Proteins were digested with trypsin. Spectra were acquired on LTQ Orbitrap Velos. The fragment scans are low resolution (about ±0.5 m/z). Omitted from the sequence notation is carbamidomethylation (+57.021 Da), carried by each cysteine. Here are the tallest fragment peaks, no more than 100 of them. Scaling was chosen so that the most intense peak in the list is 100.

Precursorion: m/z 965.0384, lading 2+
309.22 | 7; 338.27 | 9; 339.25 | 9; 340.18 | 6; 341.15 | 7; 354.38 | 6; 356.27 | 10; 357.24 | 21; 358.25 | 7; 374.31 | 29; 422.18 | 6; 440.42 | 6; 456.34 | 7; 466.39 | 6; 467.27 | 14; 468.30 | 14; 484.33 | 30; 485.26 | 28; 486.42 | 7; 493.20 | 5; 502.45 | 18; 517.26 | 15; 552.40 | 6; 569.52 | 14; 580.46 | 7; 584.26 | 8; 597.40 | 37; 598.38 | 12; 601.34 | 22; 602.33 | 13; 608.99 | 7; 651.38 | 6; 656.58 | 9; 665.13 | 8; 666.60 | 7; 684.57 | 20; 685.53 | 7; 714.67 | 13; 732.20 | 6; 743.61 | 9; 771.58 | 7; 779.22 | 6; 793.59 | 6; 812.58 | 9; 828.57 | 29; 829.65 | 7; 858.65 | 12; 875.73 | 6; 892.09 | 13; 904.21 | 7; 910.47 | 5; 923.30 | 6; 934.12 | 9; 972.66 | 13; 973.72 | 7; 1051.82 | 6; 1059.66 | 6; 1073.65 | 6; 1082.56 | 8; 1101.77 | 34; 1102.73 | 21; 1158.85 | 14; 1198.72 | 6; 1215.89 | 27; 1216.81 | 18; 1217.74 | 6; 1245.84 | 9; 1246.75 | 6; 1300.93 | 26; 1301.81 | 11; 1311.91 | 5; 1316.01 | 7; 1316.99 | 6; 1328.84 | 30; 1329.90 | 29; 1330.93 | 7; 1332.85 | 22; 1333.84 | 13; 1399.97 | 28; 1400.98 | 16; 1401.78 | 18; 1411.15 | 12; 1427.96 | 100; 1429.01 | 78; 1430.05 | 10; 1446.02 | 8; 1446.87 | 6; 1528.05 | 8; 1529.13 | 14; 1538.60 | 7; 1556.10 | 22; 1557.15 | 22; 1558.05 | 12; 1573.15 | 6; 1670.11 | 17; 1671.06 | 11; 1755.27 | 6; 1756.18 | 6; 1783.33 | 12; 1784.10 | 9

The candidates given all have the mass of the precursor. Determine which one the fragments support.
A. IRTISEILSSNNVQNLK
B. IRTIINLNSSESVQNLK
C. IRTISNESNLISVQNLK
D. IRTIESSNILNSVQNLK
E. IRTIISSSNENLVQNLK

E, namely IRTIISSSNENLVQNLK. Matched b and y ion counts: 14 for A, 17 for B, 14 for C, 14 for D and 26 for E.

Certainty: very strong, 99%
Peaks accounted for: y3 +NLK at 374.31; y4 +Q at 502.45; y5 +V at 601.34; y6 +L at 714.67; y7 +N at 828.57; y10 +SNE at 1158.85; y11 +S at 1245.84; y12 +S at 1332.85; y13 +I at 1446.02; b5 at 597.40; b6 +S at 684.57; b7 +S at 771.58; b8 +S at 858.65; b9 +N at 972.66; b10 +E at 1101.77; b11 +N at 1215.89; b12 +L at 1328.84; b13 +V at 1427.96; b14 +Q at 1556.10; b15 +N at 1670.11; b16 +L at 1783.33; b16++ at 892.09; y3-H2O at 356.27; y3-NH3 at 357.24; b3-NH3 at 354.38; b4-H2O at 466.39; b4-NH3 at 467.27; b5-NH3 at 580.46; b6-H2O at 666.60; b11-NH3 at 1198.72; b12-NH3 at 1311.91; a4 at 456.34; a5 at 569.52; a6 at 656.58; a7 at 743.61; a10 at 1073.65; a13 at 1399.97; b4 or y4-H2O at 484.33; y3-NH3 M+1 at 358.25; b5 M+1 at 598.38; b6 M+1 at 685.53; y7 M+1 at 829.65; b9 M+1 at 973.72; b10 M+1 at 1102.73; b11 M+1 at 1216.81; y11 M+1 at 1246.75; b12 M+1 at 1329.90; y12 M+1 at 1333.84; b13 M+1 at 1429.01; y13 M+1 at 1446.87; b14 M+1 at 1557.15; b15 M+1 at 1671.06